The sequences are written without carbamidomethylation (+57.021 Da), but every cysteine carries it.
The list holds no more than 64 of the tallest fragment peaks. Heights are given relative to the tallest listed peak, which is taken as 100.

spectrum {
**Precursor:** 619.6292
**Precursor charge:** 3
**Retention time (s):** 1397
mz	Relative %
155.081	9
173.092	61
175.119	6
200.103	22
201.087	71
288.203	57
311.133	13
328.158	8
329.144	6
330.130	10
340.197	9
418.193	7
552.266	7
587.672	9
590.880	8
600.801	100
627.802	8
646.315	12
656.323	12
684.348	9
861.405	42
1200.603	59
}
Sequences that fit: {"AEEAQQPK[GG]SQENDIR": "99%"}
Bond coverage: 7 of 14
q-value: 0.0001
Protein: Guanine nucleotide exchange factor VAV3 (Vav3, Q9R0C8)
Measured neutral mass: 1855.866 Da
Annotation: 173.092 (a(2)), 175.119 (y(1)), 200.103 (int(AQ)), 201.087 (b(2)), 288.203 (y(2)), 311.133 (int(EAQ-H2O)), 329.144 (int(EAQ)), 330.130 (b(3)), 340.197 (int(PK[GG])), 600.801 (y(9)^2), 646.315 (y(5)), 656.323 (y(10)-NH3^2), 861.405 (y(7)), 1200.603 (y(9))

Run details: The biological material was derived from Mus musculus. The sample: material: macrophages; treatment: vehicle (PBS); extract: K-ε-GG ubiquitin remnant peptide enrichment. Digestion of the proteins employed trypsin. MS instrument: Q Exactive | fragmentation: HCD.